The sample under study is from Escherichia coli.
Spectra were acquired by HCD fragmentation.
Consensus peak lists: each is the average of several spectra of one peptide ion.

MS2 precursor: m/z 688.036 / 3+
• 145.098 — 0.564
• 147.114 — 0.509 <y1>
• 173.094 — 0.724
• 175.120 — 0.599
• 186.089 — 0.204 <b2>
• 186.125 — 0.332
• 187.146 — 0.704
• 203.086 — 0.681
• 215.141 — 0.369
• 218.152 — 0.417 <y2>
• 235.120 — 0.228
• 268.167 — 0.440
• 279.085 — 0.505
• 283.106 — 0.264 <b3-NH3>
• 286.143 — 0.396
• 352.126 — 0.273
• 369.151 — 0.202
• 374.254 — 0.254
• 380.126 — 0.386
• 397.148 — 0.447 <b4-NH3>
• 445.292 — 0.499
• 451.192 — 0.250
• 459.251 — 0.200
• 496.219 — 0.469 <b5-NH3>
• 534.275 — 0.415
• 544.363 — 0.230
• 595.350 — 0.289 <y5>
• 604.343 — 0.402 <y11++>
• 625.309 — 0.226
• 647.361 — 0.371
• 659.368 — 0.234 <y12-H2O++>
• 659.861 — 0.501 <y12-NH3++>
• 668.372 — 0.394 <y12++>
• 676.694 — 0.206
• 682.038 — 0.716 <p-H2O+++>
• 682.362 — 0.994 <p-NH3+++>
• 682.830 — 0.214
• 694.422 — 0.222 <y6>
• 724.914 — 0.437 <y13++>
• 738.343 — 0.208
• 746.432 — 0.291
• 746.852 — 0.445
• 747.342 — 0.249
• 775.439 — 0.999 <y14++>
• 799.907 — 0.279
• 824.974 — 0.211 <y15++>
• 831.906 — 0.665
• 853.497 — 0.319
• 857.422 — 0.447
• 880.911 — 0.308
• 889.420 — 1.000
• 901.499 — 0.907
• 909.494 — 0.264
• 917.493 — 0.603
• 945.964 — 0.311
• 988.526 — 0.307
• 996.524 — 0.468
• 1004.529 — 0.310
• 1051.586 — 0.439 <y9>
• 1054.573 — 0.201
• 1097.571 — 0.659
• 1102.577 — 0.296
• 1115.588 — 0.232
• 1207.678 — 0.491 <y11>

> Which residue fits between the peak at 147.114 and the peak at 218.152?
The step is 71.038; alanine (A) has residue mass 71.037 and matches it.

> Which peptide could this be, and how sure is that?
QGNNVTLQGVNDKVYTLAK (0.99)